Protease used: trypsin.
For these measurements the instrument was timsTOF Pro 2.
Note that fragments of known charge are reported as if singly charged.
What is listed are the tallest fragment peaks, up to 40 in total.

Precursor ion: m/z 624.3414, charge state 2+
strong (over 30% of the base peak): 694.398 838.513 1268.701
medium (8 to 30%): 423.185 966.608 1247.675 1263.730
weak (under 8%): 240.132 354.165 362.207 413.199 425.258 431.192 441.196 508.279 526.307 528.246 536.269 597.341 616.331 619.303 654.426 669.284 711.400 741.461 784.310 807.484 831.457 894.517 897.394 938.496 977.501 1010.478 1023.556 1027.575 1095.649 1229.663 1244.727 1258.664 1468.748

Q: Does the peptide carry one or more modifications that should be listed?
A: Yes, it has cyclisation to pyroglutamate on the N-terminus.

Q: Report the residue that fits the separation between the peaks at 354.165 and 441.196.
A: Gap: 87.031 | Match: serine (S) | Residue mass: 87.032

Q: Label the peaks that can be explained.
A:
m/z 425.258: y3 +HIR
m/z 526.307: y4 +T
m/z 597.341: y5 +A
m/z 694.398: y6 +P
m/z 807.484: y7 +L
m/z 894.517: y8 +S
m/z 1023.556: y9 +E
m/z 354.165: b3 +(pyro)-QLE
m/z 441.196: b4 +S
m/z 423.185: b4-H2O
m/z 536.269: b5-H2O
m/z 413.199: a4
m/z 1247.675: precursor

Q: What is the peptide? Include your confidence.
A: (pyro)-QLESLPATHIR
Confidence in the match: 0.99